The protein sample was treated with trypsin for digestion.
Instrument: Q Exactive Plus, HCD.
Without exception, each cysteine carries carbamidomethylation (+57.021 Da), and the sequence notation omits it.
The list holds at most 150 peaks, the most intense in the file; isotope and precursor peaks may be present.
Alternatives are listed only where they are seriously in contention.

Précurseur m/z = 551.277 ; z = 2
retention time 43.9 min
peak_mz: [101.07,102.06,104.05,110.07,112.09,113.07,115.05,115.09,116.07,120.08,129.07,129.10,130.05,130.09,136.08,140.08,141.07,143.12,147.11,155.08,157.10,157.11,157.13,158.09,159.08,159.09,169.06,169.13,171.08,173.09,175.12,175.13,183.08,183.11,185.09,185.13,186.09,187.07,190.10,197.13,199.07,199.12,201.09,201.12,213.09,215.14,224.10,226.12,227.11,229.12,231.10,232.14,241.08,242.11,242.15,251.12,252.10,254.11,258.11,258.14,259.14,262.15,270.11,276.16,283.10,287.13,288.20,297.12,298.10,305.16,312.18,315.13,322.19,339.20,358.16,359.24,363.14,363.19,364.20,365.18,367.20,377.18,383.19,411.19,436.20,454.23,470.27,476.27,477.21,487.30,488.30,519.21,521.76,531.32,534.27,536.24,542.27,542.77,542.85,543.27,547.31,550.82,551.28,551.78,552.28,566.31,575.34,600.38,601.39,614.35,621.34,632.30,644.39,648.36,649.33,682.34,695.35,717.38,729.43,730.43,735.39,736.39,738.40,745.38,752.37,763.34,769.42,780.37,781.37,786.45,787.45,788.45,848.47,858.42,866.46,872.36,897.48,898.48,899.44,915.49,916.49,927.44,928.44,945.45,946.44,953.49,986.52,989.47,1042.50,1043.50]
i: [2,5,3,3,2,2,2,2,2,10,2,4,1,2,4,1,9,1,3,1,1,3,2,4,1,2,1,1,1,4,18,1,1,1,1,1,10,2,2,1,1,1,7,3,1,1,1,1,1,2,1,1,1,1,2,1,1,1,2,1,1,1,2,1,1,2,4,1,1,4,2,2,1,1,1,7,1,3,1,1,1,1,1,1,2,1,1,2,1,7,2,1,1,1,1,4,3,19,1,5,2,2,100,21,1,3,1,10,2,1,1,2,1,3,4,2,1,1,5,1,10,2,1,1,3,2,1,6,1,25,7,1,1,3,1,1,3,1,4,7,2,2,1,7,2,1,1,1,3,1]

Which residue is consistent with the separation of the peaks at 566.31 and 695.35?
The spacing comes out at 129.04. That corresponds to glutamate (E), residue mass 129.04.

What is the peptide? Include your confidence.
1. RSYEIMFR	confident

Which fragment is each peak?
- immonium E, 102.06
- immonium M, 104.05
- immonium R-NH3, 112.09
- immonium F, 120.08
- immonium Y, 136.08
- y1-H2O, 157.11
- y1-NH3, 158.09
- y1, 175.12
- b2-NH3, 227.11
- y2-NH3, 305.16
- y2, 322.19
- y3-NH3, 436.20
- b4, 536.24
- prec-H2O²⁺, 542.27
- prec-NH3²⁺, 542.77
- prec-NH3²⁺+i, 543.27
- prec²⁺, 551.28
- prec²⁺+i, 551.78
- prec²⁺+2i, 552.28
- y4, 566.31
- a5, 621.34
- b5-NH3, 632.30
- b5, 649.33
- y5, 695.35
- a6, 752.37
- b6-NH3, 763.34
- b6, 780.37
- b6+i, 781.37
- y6, 858.42
- a7, 899.44
- b7, 927.44
- b7+i, 928.44
- y7, 945.45
- y7+i, 946.44
Probable second peptide in the scan: GGAEGELQALR (2+), giving b2 115.05, b3 186.09, y2 288.20, b4 315.13, y3 359.24, y4 487.30, y5 600.38, y6 729.43, y7 786.45, y8 915.49, y9 986.52